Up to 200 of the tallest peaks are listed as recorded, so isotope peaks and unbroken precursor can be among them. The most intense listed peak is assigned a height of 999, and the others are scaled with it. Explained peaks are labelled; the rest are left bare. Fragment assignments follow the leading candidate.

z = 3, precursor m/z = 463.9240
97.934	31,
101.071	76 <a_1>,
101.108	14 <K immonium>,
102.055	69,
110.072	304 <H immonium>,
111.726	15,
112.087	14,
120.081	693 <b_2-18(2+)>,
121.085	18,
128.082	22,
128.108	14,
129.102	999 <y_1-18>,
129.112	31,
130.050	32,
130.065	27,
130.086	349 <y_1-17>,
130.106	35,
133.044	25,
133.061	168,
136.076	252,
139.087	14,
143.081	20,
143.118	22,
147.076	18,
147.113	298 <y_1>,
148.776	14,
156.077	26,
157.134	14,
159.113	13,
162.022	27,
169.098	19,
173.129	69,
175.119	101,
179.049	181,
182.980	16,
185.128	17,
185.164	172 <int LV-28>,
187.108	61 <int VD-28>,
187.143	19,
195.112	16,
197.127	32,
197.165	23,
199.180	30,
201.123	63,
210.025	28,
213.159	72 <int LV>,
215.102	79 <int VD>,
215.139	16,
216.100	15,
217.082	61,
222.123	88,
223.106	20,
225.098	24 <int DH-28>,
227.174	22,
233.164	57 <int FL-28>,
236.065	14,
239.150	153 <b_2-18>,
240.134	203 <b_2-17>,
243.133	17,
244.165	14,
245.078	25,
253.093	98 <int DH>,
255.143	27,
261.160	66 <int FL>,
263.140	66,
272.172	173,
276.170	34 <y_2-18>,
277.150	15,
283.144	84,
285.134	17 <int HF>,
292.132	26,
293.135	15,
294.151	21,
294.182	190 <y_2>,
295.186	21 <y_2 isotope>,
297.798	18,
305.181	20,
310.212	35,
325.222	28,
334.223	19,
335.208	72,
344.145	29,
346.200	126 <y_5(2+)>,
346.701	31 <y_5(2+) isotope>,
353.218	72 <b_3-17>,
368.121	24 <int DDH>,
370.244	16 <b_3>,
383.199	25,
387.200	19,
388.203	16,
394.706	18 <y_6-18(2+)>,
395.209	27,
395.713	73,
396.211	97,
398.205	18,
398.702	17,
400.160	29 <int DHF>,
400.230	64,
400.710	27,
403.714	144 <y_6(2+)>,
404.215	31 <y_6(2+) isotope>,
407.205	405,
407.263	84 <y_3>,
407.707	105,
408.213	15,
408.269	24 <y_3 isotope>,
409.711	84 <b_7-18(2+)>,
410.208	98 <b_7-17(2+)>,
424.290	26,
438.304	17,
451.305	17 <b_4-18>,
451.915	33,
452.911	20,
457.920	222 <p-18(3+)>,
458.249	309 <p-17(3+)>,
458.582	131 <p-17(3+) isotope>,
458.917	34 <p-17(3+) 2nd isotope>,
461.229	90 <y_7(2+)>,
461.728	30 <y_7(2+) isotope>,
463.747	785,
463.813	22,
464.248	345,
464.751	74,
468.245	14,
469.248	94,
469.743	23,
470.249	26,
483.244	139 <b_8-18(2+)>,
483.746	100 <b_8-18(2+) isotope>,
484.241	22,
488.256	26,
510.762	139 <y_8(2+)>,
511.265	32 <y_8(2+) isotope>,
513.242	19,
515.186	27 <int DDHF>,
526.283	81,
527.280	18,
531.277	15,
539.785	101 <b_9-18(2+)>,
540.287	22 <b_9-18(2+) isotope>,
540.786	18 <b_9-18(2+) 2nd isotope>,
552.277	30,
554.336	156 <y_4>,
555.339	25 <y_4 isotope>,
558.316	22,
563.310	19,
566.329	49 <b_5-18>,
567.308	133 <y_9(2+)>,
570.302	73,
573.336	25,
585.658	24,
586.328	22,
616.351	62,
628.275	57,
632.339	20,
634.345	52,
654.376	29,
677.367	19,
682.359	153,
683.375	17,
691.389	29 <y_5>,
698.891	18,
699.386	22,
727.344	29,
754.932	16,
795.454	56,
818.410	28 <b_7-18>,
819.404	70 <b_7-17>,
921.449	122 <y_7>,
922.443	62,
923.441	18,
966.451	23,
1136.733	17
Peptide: QKLVDDHFLFK
Match probability: 99%
Mods: none
Chemical formula: C66H100N16O17
Theoretical neutral mass: 1388.7452 Da
Precursor error: +3.5 ppm
Share of listed intensity explained: 53%
Bonds covered: 9 of 10
Observed mass: 1388.750 Da
Stretches of unproven order: Q1-K2

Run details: Sampled organism(s): Nematostella vectensis. Protein cleavage by trypsin. Precursors were fragmented using HCD; instrument: Q Exactive.